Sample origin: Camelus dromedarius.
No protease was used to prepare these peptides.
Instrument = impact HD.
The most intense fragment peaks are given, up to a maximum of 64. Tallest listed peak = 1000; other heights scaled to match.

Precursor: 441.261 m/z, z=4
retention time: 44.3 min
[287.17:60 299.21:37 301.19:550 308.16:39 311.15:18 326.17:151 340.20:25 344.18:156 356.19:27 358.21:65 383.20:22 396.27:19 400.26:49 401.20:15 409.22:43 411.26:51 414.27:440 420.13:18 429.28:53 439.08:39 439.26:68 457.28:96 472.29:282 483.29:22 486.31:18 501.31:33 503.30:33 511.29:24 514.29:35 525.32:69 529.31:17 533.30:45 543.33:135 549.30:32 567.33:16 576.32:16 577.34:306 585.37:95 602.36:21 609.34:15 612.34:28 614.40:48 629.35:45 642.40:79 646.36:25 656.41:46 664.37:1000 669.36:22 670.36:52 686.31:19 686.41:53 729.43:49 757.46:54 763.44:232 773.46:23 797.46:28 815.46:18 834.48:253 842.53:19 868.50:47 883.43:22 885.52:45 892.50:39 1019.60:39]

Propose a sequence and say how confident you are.
* LETLGKTGKAVSYLGPK 99%

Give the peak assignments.
y3 (301.19), y4 (414.27), y5 (577.34), y6 (664.37), y7 (763.44), y8 (834.48), y10 (1019.60), b3 (344.18), b5 (514.29), y4-H2O (396.27), y6-H2O (646.36), b3-H2O (326.17), b4-H2O (439.26), int GKT (287.17), int LGK (299.21), int TGKA (358.21), int TLGK (400.26)

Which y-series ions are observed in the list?
y3, y4, y5, y6, y7, y8 and y10.

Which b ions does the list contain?
b3 and b5.